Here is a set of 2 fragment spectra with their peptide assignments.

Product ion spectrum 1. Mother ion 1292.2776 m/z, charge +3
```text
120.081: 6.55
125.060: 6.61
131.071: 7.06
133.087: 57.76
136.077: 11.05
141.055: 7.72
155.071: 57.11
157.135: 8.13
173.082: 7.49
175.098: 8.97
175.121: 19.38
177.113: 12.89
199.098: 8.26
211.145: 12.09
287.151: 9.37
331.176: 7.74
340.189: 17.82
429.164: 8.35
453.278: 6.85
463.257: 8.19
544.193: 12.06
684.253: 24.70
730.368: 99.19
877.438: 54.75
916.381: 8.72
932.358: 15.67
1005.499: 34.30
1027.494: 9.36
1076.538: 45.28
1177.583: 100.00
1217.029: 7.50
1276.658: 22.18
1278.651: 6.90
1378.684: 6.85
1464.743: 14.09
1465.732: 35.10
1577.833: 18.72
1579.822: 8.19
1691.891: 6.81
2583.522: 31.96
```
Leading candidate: VTEDENDEPIEIPSEDDGTVLLSTVTAQFPGAC[+57.0215]GLR
Match confidence: 90%
Competing matches: none
Identified fragments:
```text
120.081: 6.55 <immonium F>
125.060: 6.61 <unknown>
131.071: 7.06 <unknown>
133.087: 57.76 <unknown>
136.077: 11.05 <unknown>
141.055: 7.72 <unknown>
155.071: 57.11 <unknown>
157.135: 8.13 <unknown>
173.082: 7.49 <unknown>
175.098: 8.97 <unknown>
175.121: 19.38 <y1>
177.113: 12.89 <unknown>
199.098: 8.26 <unknown>
211.145: 12.09 <int. PI>
287.151: 9.37 <unknown>
331.176: 7.74 <unknown>
340.189: 17.82 <int. EPI>
429.164: 8.35 <int. PSED>
453.278: 6.85 <int. PIEI>
463.257: 8.19 <unknown>
544.193: 12.06 <int. PSEDD>
684.253: 24.70 <unknown>
730.368: 99.19 <y7>
877.438: 54.75 <y8>
916.381: 8.72 <unknown>
932.358: 15.67 <b8>
1005.499: 34.30 <y9>
1027.494: 9.36 <unknown>
1076.538: 45.28 <y10>
1177.583: 100.00 <y11>
1217.029: 7.50 <unknown>
1276.658: 22.18 <y12>
1278.651: 6.90 <unknown>
1378.684: 6.85 <unknown>
1464.743: 14.09 <y14>
1465.732: 35.10 <unknown>
1577.833: 18.72 <y15>
1579.822: 8.19 <unknown>
1691.891: 6.81 <unknown>
2583.522: 31.96 <unknown>
```

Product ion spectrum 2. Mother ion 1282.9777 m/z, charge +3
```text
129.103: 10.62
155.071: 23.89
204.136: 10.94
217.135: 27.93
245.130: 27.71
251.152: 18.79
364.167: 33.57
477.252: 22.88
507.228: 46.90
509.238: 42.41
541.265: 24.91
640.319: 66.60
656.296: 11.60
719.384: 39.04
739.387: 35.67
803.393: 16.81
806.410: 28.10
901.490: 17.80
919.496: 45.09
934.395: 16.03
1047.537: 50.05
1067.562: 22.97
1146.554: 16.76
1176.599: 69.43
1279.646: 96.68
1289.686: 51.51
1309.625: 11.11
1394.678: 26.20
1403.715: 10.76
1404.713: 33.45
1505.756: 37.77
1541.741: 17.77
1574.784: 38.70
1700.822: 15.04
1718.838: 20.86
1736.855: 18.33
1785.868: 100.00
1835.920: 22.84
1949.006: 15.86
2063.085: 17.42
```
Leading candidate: HLEEPLSLQELDTSSGVLLPFFDPDTNIVYLC[+57.0215]GK
Match confidence: 99%
Competing matches: none
Identified fragments:
```text
129.103: 10.62 <y1-H2O>
155.071: 23.89 <unknown>
204.136: 10.94 <y2>
217.135: 27.93 <int. PF-CO>
245.130: 27.71 <int. PF>
251.152: 18.79 <b2>
364.167: 33.57 <y3>
477.252: 22.88 <y4>
507.228: 46.90 <int. PFFD>
509.238: 42.41 <b4>
541.265: 24.91 <int. PDTNI>
640.319: 66.60 <y5>
656.296: 11.60 <unknown>
719.384: 39.04 <b6>
739.387: 35.67 <y6>
803.393: 16.81 <unknown>
806.410: 28.10 <b7>
901.490: 17.80 <b8-H2O>
919.496: 45.09 <b8>
934.395: 16.03 <unknown>
1047.537: 50.05 <unknown>
1067.562: 22.97 <y9>
1146.554: 16.76 <unknown>
1176.599: 69.43 <b10>
1279.646: 96.68 <y11>
1289.686: 51.51 <b11>
1309.625: 11.11 <unknown>
1394.678: 26.20 <y12>
1403.715: 10.76 <unknown>
1404.713: 33.45 <b12>
1505.756: 37.77 <b13>
1541.741: 17.77 <y13>
1574.784: 38.70 <b14-H2O>
1700.822: 15.04 <unknown>
1718.838: 20.86 <b16-H2O>
1736.855: 18.33 <b16>
1785.868: 100.00 <y15>
1835.920: 22.84 <b17>
1949.006: 15.86 <b18>
2063.085: 17.42 <unknown>
```

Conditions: The biological material was derived from Homo sapiens. Cells labelled with 200 µM biotin for 1 h, lysed in 8 M urea; streptavidin affinity purification or bulk lysate; trypsin/LysC digestion, HLB desalting; Evosep LC (30 samples/day), Q Exactive Plus, label-free DDA. Recorded for this sample: strain: Jurkat clone E6-1; material: cells; medium: RPMI-1640 with 10% FBS. Digestion of the proteins employed trypsin. Fragment m/z values are singly charged equivalents where a charge could be assigned, and as recorded otherwise.